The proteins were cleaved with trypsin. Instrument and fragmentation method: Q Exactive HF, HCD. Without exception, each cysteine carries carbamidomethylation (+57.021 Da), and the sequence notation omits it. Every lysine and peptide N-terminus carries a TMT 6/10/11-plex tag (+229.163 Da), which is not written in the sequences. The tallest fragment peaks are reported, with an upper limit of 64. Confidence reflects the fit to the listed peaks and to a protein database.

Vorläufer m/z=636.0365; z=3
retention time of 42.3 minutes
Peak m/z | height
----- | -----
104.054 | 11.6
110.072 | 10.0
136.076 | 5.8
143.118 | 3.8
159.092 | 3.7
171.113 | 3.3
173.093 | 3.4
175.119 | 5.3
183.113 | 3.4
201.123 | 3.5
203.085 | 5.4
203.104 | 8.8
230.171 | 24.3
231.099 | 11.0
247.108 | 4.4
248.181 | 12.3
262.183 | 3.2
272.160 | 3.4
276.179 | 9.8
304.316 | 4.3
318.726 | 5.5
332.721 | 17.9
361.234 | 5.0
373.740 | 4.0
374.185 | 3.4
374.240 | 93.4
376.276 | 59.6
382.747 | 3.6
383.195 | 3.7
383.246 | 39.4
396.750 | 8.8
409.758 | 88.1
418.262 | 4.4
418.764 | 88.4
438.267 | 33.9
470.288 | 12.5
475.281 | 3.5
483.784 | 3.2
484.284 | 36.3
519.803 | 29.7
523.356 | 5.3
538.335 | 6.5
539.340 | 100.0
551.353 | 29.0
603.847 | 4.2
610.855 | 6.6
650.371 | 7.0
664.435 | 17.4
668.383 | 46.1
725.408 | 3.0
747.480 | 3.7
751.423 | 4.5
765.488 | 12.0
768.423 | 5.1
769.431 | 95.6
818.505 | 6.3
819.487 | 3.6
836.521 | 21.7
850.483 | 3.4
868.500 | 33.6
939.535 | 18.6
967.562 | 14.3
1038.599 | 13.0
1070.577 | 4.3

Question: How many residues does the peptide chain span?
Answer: Length: 13 residues.

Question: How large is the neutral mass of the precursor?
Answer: 1905.088 Da, from (m/z − 1.00728) × 3.

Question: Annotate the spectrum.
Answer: 104.054 -> Imm-M; 110.072 -> Imm-H; 136.076 -> Imm-Y; 143.118 -> int AV-CO; 171.113 -> int AV; 173.093 -> int TA; 183.113 -> int VT-H2O; 201.123 -> int VT; 203.085 -> int AM; 203.104 -> int TE-CO; 230.171 -> whole tag; 231.099 -> int TE; 272.160 -> int AVT; 276.179 -> b3^2; 332.721 -> b4^2; 374.240 -> b5-H2O^2; 376.276 -> y1; 383.246 -> b5^2; 409.758 -> b6-H2O^2; 418.764 -> b6^2; 438.267 -> b2; 475.281 -> b7-H2O^2; 484.284 -> b7^2; 519.803 -> b8^2; 523.356 -> a3; 539.340 -> y2; 551.353 -> b3; 610.855 -> b10-H2O^2; 650.371 -> y3-H2O; 664.435 -> b4; 668.383 -> y3; 747.480 -> b5-H2O; 751.423 -> y4-H2O; 765.488 -> b5; 769.431 -> y4; 818.505 -> b6-H2O; 836.521 -> b6; 850.483 -> y5-H2O; 868.500 -> y5; 939.535 -> y6; 967.562 -> b7; 1038.599 -> b8; 1070.577 -> y7

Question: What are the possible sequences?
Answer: AHILTAMAVTEYK - 99%

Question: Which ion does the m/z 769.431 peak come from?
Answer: The signal at m/z 769.431 is annotated y4: the last 4 residues (TEYK), charge 1+.

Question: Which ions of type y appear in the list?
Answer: y1, y2, y3, y4, y5, y6 and y7.

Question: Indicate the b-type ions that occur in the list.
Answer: b2, b3, b4, b5, b6, b7 and b8.